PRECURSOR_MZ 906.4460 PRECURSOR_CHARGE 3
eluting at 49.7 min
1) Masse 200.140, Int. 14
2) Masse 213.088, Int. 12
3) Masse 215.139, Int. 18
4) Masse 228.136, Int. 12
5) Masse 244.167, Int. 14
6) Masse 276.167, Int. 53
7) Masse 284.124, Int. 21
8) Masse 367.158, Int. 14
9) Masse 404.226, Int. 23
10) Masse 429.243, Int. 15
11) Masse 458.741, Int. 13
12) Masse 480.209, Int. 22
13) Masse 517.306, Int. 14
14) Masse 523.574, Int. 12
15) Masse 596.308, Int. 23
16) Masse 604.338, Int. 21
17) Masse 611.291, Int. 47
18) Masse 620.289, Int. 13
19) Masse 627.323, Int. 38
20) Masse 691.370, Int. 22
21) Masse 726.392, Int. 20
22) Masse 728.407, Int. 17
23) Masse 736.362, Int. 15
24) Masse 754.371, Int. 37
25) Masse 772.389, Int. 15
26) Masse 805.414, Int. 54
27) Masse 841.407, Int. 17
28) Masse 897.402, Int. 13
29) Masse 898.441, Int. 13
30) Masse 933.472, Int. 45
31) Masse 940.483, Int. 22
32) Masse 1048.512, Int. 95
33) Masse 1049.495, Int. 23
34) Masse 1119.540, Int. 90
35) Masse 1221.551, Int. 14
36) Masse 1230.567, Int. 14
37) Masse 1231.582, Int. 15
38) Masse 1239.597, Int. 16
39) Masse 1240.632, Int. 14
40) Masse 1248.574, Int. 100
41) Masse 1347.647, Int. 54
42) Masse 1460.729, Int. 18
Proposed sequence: QVDATVSAPDATTLVEADQNSSLQTR
Estimated probability: 99%
Mods: none; Calculated mass: 2716.3151 Da; Intensity explained: 68%; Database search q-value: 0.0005; Precursor neutral mass: 2716.316 Da; Stretches of unproven order: Q1-V2, D3-A8, P9-T13, T25-R26
Peak assignments: 1248.574 (y11), 1048.512 (y9), 1119.540 (y10), 1347.647 (y12), 805.414 (y7), 276.167 (y2), 933.472 (y8), 754.371 (b8-H2O), 596.308 (b6-H2O), 404.226 (y3), 691.370 (y6), 284.124 (internal APD), 604.338 (y5), 1460.729 (y13), 215.139 (internal TL), 1239.597 (b13-H2O), 772.389 (b8), 517.306 (y4), 200.140 (a2), 1230.567 (y11-H2O), 213.088 (internal PD), 228.136 (b2)

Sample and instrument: Sample source (organism): Frankia alni. Sample details: strain: ACN14a. Enzyme: trypsin. Which instrument? Q Exactive HF.